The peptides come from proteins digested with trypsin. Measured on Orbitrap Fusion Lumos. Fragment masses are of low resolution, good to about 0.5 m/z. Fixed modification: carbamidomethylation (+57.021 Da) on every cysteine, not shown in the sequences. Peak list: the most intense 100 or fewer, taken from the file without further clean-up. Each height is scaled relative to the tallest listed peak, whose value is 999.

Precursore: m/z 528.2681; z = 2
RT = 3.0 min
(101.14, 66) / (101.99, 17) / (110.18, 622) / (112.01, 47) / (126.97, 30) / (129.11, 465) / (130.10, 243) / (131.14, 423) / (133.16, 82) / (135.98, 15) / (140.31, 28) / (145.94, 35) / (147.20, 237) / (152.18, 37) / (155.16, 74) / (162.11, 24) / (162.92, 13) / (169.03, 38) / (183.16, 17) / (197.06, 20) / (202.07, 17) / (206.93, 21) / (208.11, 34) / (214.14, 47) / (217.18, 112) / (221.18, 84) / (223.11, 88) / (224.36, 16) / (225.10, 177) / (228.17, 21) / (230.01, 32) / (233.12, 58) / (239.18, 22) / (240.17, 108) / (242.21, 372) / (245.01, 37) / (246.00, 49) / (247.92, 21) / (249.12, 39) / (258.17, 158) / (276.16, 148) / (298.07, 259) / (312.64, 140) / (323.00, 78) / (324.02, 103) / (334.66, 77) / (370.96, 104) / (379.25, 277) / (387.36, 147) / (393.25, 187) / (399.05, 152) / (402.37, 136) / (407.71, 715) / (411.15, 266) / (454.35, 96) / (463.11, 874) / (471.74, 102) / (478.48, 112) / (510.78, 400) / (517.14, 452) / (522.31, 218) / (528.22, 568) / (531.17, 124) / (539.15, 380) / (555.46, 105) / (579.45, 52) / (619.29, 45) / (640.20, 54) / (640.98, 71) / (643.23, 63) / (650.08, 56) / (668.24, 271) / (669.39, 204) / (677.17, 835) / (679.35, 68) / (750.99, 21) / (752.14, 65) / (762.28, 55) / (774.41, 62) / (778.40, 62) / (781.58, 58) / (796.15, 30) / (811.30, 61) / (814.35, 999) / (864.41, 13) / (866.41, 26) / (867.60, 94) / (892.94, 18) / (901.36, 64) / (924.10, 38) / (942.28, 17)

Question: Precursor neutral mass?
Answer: 1054.522 Da, i.e. (m/z − 1.00728) × 2.

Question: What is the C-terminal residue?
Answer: That is lysine (K).

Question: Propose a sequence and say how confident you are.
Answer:
1) LQHCLQEK	confident, 99%

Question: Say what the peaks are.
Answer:
* 110.18 = immonium H
* 129.11 = y1-H2O
* 147.20 = y1
* 214.14 = a2
* 225.10 = b2-NH3
* 242.21 = b2
* 258.17 = y2-H2O
* 276.16 = y2
* 379.25 = b3
* 407.71 = y6++
* 471.74 = y7++
* 517.14 = y4
* 522.31 = b4-NH3
* 539.15 = b4
* 677.17 = y5
* 762.28 = b6-H2O
* 814.35 = y6

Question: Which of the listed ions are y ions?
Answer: y1, y2, y4, y5, y6 and y7.